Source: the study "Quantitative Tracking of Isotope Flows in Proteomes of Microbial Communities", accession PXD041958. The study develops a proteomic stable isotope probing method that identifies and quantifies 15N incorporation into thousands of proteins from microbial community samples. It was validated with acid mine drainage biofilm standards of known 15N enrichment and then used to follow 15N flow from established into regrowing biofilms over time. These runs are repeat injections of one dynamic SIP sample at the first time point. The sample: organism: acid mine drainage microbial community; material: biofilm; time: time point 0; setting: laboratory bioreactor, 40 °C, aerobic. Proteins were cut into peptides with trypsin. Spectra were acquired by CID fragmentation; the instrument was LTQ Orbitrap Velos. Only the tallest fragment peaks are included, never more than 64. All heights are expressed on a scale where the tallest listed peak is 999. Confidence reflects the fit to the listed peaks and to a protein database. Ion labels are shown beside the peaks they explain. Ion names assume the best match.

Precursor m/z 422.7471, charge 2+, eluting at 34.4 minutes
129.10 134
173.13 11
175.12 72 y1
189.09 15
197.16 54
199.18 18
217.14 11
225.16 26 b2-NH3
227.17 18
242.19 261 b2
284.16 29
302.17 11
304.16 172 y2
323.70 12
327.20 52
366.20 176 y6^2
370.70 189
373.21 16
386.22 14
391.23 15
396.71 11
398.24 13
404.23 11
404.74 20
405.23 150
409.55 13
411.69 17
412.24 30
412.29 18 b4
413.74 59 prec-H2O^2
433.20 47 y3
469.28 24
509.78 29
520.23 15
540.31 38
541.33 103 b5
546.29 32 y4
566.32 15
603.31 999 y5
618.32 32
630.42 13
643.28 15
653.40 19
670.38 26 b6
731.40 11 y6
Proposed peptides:
1. LKGLEER - 0.50
2. IKGIEER - 0.50
I/L variants: identical fragment masses.